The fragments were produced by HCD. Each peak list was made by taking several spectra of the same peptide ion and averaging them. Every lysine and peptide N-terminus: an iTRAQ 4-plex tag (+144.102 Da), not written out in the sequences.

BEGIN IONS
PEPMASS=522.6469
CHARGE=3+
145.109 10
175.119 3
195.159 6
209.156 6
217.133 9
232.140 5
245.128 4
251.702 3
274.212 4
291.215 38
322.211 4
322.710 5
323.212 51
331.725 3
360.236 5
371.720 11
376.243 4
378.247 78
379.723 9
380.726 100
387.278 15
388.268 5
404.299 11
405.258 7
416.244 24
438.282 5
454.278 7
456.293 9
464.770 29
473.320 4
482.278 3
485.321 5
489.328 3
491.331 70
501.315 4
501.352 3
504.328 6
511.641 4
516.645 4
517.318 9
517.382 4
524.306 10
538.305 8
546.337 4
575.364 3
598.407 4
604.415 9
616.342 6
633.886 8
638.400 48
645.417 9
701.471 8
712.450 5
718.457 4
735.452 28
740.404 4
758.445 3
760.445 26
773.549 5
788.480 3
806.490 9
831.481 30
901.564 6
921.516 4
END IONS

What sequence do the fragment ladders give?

The precursor's neutral mass is 1564.919 Da, given m/z 522.6469 and charge 3+.

y ions in order from the C-terminus, measured from water plus a proton (19.018):
y1 291.215: +272.197 = K(+144.10)
y2 378.247: +87.032 = S
y3 491.331: +113.084 = L/I
y4 638.400: +147.069 = F
y5 735.452: +97.052 = P
y6 806.490: +71.038 = A
y7 921.516: +115.026 = D
End of the y ladder to MH+: 644.41 = an unassigned stretch

b ions read from the N-terminal end; the starting point is a proton (1.007):
b ion 645.417: +644.410 = an unassigned stretch
b ion 760.445: +115.028 = D
b ion 831.481: +71.036 = A

These steps get as far as {644.410}DAPFLSK, leaving the gaps open. L is written for L/I.

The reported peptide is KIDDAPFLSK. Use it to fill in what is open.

[+144.1021]-K[+144.1021]ID accounts for the 644.410 gap (calc. 644.410).
The peptide's calculated mass is 1564.919 Da.

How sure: 99%
Fragment assignments: 145.109: whole tag | 209.156: b1²⁺ | 217.133: internal PF-CO | 245.128: internal PF | 291.215: y1 | 323.212: b3²⁺ | 360.236: y2-H2O | 371.720: b4-H2O²⁺ | 378.247: y2 | 380.726: b4²⁺ | 416.244: b5²⁺ | 464.770: b6²⁺ | 473.320: y3-H2O | 491.331: y3 | 516.645: precursor-H2O³⁺ | 538.305: b7²⁺ | 638.400: y4 | 645.417: b3 | 735.452: y5 | 760.445: b4 | 788.480: y6-H2O | 806.490: y6 | 831.481: b5 | 921.516: y7